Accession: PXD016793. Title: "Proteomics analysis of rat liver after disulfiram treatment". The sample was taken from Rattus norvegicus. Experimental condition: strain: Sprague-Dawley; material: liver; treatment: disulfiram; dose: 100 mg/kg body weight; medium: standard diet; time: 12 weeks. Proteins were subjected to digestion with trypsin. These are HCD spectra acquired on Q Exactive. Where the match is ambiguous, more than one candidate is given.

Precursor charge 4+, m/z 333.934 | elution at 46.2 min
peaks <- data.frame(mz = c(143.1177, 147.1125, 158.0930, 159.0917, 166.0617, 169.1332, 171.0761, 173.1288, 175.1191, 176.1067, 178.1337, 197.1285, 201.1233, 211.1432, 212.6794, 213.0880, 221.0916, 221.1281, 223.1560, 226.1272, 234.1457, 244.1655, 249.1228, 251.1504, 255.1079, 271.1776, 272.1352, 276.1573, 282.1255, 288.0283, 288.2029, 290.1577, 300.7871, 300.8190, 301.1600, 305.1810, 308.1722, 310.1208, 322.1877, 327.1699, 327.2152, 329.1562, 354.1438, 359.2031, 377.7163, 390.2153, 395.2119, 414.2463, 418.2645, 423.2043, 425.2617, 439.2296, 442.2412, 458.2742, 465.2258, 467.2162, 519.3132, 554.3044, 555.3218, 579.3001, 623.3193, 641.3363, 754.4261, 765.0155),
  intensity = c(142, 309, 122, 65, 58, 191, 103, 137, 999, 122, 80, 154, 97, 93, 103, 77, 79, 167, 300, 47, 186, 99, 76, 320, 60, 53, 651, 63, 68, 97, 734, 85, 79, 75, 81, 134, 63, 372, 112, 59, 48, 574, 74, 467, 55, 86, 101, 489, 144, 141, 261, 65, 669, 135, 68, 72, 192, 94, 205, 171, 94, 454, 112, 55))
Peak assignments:
y1: 175.1191
y2: 288.2029
b4: 442.2412
b2: 272.1352
b3: 329.1562
a4: 414.2463
y5: 641.3363
int. LH: 251.1504
int. LH-CO: 223.1560
y3: 425.2617
b5: 579.3001
int. LS-CO: 173.1288
y1-NH3: 158.0930
y6: 754.4261
int. LS: 201.1233
y4: 554.3044
b7++: 390.2153
a3: 301.1600
int. SEH: 354.1438
int. GLH: 308.1722
b2-NH3: 255.1079
y6++: 377.7163
y2-NH3: 271.1776
Match: RN[Deamidated]GLHLSEHIR
Confidence: probable
Modified residues: deamidation on N2
Molecular formula: C56H93N21O17
Calculated mass: 1331.7058 Da
Bond coverage: 9 of 10
Protein's organism: Rattus norvegicus